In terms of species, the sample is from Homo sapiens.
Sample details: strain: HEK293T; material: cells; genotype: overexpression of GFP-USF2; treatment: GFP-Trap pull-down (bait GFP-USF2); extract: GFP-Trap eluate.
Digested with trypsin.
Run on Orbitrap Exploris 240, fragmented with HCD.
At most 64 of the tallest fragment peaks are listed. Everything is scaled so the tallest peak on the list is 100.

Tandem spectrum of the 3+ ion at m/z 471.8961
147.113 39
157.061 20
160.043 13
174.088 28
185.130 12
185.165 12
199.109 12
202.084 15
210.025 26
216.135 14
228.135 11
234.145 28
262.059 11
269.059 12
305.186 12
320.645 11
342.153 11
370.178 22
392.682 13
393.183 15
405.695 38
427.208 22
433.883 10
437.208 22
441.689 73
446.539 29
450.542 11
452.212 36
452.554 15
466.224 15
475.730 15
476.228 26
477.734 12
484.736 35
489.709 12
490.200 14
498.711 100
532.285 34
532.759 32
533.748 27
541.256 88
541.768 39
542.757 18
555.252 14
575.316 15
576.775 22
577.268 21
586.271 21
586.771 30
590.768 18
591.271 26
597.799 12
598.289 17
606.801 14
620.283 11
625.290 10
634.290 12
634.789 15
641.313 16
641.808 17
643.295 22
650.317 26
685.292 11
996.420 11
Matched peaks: 147.113 [y1], 234.145 [y2], 305.186 [y3], 685.292 [y6], 392.682 [y7 2+], 484.736 [y9 2+], 606.801 [y11 2+], 650.317 [y12 2+], 433.883 [y12 3+], 202.084 [b2], 996.420 [b9], 216.135 [y2-H2O], 475.730 [y9-H2O 2+], 476.228 [y9-NH3 2+], 532.285 [y10-H2O 2+], 532.759 [y10-NH3 2+], 597.799 [y11-H2O 2+], 598.289 [y11-NH3 2+], 641.313 [y12-H2O 2+], 641.808 [y12-NH3 2+], 174.088 [a2], 466.224 [prec-NH3 3+]
Suggested sequence: NSMIALVDNLASK + a calcium ion in place of two protons (+37.947 Da) (site open)
Match confidence: 0.90
Species: Homo sapiens
Measured neutral mass: 1412.666 Da